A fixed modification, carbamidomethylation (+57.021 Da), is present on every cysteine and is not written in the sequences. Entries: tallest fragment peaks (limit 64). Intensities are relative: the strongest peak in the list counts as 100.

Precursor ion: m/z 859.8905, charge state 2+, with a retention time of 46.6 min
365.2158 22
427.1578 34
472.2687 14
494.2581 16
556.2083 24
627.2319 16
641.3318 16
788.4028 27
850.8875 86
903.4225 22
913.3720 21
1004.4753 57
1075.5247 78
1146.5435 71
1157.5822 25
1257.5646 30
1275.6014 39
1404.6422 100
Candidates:
#1 QWEEAATDFFEAFK | 0.99
Calculated monoisotopic mass: 1717.7624 Da
Precursor error: +2.4 ppm
Share of listed intensity explained: 94%
Cleavages seen: 10 of 13
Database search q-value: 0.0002
Peak annotations:
365.2158: y3+
494.2581: y4+
641.3318: y5+
788.4028: y6+
903.4225: y7+
1004.4753: y8+
1075.5247: y9+
1146.5435: y10+
1275.6014: y11+
1404.6422: y12+
1257.5646: y11-H2O+
427.1578: b3-NH3+
556.2083: b4-NH3+
627.2319: b5-NH3+
913.3720: b8-H2O+
850.8875: p-H2O++

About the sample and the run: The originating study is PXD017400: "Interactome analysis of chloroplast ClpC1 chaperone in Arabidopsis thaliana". The sample analysed here came from Arabidopsis thaliana. Recorded for this sample: material: rosette leaf, StrepTactin affinity eluate. Peptides were generated by digestion with trypsin. The mass spectrometer used for acquisition was Q Exactive.